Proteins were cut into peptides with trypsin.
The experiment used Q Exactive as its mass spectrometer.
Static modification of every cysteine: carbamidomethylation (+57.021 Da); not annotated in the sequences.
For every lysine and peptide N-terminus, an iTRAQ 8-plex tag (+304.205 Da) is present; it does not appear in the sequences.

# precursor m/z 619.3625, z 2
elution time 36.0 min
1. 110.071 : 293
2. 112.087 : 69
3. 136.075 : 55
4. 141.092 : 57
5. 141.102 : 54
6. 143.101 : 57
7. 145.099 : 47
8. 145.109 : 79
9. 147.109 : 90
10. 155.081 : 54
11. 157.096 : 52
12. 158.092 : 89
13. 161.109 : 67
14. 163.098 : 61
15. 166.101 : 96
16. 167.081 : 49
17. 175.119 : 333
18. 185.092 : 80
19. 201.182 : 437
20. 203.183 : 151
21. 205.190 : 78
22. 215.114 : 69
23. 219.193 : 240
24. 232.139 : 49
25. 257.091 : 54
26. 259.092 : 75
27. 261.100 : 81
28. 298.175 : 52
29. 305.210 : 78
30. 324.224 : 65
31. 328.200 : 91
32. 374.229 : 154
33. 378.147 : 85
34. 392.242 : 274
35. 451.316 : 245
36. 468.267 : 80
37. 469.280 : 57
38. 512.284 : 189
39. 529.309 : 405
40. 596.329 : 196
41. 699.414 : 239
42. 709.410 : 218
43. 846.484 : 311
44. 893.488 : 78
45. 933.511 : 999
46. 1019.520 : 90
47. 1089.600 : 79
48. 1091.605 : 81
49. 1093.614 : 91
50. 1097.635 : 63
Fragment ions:
y1 +R: 175.119
y2 +G: 232.139
y5 +PSI: 529.309
y7 +GL: 699.414
y8 +F: 846.484
b1 +S: 392.242
b3 +FG: 596.329
b4 +L: 709.410
b6 +PS: 893.488
y1-NH3: 158.092
y2-NH3: 215.114
y3-NH3: 328.200
y5-NH3: 512.284
int(LPS): 298.175
immonium R-NH3: 112.087
whole tag: 305.210
Call: SFGLPSIGR (0.99)
PTMs: only the fixed ones; Elemental formula: C49[13C]7H92N15[15N]O15; Theoretical neutral mass: 1236.7133 Da; Bond coverage: 7 of 8